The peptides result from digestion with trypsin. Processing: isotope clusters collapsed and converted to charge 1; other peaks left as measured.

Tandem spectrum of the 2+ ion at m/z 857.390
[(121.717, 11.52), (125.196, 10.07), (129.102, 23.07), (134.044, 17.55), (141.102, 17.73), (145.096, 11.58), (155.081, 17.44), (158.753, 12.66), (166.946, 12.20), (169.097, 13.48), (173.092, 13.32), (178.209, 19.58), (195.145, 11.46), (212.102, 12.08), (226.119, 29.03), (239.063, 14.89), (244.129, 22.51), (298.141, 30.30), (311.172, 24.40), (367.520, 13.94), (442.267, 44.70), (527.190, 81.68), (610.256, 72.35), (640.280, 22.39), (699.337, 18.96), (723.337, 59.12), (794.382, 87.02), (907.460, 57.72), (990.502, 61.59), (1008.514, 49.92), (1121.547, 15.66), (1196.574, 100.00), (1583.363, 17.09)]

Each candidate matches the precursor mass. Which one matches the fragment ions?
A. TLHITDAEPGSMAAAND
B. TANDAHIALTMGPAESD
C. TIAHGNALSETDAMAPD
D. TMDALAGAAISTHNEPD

B. Totals of matched b and y ions: 1 for A, 8 for B, 1 for C and 1 for D.

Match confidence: confident, 99%
Peak identities:
- 134.044: y1
- 141.102: internal PA-CO
- 145.096: a2
- 155.081: b2-H2O
- 169.097: internal PA
- 173.092: b2
- 226.119: internal GPA
- 298.141: internal PAE
- 610.256: b6
- 723.337: b7
- 794.382: b8
- 907.460: b9
- 990.502: b10-H2O
- 1008.514: b10
- 1121.547: b11-H2O
- 1196.574: b12